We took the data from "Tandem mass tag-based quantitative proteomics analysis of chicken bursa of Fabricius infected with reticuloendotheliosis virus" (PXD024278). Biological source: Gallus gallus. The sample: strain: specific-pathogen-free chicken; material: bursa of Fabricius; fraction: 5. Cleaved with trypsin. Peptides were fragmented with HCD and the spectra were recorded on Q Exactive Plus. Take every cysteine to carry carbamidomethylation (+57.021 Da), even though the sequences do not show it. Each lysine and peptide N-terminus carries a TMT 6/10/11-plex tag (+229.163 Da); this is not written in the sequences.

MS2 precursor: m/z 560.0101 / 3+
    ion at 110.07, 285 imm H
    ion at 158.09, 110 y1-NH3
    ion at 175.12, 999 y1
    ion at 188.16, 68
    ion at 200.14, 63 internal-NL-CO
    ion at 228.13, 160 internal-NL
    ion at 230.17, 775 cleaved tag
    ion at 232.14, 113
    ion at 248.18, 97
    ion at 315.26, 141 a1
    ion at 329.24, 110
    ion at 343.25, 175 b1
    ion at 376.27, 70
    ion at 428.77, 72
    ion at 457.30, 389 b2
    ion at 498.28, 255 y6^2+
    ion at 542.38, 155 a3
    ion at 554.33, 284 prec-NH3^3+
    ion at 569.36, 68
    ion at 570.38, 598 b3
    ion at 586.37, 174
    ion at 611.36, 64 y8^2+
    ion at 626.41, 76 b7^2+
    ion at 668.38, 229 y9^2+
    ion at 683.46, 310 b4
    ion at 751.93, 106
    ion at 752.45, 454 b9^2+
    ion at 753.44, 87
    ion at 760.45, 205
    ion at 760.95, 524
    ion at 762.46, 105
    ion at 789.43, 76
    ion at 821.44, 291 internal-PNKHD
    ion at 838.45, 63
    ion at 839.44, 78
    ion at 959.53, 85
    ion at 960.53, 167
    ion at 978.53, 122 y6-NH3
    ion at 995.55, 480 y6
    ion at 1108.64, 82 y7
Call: INLIPNKHDR (confidence 99%)
PTMs: only the fixed ones
Matched intensity: 74%
Backbone bonds with an ion: 6 of 9
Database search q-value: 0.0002
Measured neutral mass: 1677.008 Da
Order taken from the database: P5-K7, H8-D9